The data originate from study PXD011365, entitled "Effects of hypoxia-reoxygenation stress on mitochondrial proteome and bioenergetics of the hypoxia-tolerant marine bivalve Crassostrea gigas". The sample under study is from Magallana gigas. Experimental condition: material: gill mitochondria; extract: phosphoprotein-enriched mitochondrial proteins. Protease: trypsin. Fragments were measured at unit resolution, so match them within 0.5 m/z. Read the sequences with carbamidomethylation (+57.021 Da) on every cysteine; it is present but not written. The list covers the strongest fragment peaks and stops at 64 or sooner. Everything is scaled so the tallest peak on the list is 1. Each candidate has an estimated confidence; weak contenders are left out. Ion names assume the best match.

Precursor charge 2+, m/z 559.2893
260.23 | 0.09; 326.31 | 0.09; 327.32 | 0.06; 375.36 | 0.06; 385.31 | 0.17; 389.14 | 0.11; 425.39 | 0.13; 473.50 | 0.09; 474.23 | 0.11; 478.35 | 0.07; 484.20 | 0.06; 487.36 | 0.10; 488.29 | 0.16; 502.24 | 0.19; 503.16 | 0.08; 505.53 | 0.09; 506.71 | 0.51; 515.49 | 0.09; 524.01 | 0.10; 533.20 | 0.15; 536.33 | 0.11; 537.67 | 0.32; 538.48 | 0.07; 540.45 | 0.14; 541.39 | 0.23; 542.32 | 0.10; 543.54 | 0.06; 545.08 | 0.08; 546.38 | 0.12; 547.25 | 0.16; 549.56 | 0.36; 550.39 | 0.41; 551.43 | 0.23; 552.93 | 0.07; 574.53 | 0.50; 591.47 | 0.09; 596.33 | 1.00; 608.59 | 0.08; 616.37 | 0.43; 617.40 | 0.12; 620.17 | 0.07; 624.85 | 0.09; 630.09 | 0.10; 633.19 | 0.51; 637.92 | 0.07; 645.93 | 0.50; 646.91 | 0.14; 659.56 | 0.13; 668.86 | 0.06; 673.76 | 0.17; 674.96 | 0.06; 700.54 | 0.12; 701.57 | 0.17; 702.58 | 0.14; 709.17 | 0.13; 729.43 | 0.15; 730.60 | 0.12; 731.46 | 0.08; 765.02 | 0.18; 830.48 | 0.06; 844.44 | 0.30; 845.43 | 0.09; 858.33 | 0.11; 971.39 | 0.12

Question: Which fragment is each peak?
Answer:
ion	m/z
y2 +LK	260.23
y4 +EV	488.29
y5 +Q	616.37
y6 +I	729.43
y7 +D	844.44
y8++ +E	487.36
b4	389.14
b5 +I	502.24
b8 +QEV	858.33
b9 +L	971.39
y8-H2O++	478.35
b5-H2O	484.20
a5	474.23
precursor-H2O++	550.39
b5 isotope	503.16
y5 isotope	617.40
y7 isotope	845.43

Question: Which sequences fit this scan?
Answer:
#1 SGEDIQEVLK, almost certain

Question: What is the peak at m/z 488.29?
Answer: The peak at m/z 488.29 is the ion y4, which here means the last 4 residues (EVLK), charge 1+.

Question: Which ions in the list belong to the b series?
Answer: b4, b5, b8 and b9.

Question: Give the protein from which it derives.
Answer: Heat shock 70 kDa protein 12A (CGI_10024620, K1S3Z3), residues 395 to 404; the same sequence is also encoded elsewhere (other genes: 3).